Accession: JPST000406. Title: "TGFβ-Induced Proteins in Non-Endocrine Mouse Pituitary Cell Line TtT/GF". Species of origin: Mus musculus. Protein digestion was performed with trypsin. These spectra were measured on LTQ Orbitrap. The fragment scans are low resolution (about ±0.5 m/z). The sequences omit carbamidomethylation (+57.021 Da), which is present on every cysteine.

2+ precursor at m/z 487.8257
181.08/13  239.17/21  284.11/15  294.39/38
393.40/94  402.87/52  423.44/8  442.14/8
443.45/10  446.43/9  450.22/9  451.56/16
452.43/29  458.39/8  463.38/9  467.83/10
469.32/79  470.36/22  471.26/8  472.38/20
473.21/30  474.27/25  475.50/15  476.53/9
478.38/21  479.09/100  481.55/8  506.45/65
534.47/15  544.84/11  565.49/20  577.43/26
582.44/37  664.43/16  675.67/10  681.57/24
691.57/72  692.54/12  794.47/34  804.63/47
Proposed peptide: GLLNAIVIR(+6.02)
Chance of being right: 99%
Modified residues: a heavy SILAC label on R9
Molecular formula: C38[13C]6H81N13O11
Error: -1.2 ppm
Bonds covered: 7 of 8
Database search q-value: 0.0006
Source protein: Ornithine aminotransferase, mitochondrial (Oat, P29758)
Species: Mus musculus
Order not shown by the fragments: G1-L2
Explained peaks:
y1 181.08
y2 294.39
y3 393.40
y7++ 402.87
b5 469.32
b5 13C 470.36
p-H2O++ 479.09
y4 506.45
b6-NH3 565.49
y5 577.43
b6 582.44
b7-NH3 664.43
b7 681.57
y6 691.57
y6 13C 692.54
b8 794.47
y7 804.63